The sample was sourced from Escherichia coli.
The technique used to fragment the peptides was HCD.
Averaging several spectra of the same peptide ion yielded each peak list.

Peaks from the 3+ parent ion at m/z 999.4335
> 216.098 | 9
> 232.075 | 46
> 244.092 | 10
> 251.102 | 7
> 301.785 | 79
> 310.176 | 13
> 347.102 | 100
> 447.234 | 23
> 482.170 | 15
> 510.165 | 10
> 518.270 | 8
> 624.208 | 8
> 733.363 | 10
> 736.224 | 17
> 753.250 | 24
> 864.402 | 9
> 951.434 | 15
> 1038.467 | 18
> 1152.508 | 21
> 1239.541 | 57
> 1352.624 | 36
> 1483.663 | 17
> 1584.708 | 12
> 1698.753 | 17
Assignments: 216.098 -> internal-NT | 232.075 -> b2 | 244.092 -> internal-NE | 310.176 -> y2 | 347.102 -> b3 | 447.234 -> y3 | 482.170 -> a4 | 510.165 -> b4 | 518.270 -> y4 | 624.208 -> b5 | 733.363 -> y6 | 736.224 -> b6-NH3 | 753.250 -> b6 | 864.402 -> y7 | 951.434 -> y8 | 1038.467 -> y9 | 1152.508 -> y10 | 1239.541 -> y11 | 1352.624 -> y12 | 1483.663 -> y13 | 1584.708 -> y14 | 1698.753 -> y15
Ranking:
* C(+57.02)ADYNEPTSFLNTMLSNSSMNTAHYK | 0.99
PTMs: carbamidomethylation on C1 | Monoisotopic mass: 2995.2786 Da | Cleavages seen: 18 of 25 | Source protein: Periplasmic oligopeptide-binding protein OppA (oppA, P23843) | Protein positions: 443-468 | Residues the ladder does not order: C1-A2, P7-L11, N21-T22, Y25-K26